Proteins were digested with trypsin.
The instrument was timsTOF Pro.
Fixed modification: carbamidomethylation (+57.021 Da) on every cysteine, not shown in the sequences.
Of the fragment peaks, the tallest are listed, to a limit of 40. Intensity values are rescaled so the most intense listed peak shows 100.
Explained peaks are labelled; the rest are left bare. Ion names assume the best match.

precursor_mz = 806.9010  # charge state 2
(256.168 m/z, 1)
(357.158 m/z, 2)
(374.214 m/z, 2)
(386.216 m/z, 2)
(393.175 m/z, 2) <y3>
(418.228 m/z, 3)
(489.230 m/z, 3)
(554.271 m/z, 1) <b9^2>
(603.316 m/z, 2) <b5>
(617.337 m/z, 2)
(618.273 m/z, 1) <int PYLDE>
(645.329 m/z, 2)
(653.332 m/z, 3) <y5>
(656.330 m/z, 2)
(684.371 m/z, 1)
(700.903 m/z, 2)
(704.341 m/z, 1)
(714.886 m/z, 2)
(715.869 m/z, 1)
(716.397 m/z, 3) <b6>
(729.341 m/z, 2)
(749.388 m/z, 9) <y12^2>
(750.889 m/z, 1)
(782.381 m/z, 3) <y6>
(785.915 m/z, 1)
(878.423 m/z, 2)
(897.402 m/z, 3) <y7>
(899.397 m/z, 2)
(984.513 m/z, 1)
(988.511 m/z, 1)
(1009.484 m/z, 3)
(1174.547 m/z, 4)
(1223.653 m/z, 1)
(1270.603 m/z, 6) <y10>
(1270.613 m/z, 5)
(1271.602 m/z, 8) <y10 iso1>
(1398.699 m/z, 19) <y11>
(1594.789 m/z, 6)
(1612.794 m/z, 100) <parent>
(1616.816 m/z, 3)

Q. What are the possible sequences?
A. DVKPYLDEFLMDK (confidence 99%)

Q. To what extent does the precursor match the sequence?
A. The expected m/z is 806.9000, making the error +1.2 ppm.

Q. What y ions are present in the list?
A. y3, y5, y6, y7, y10, y11 and y12.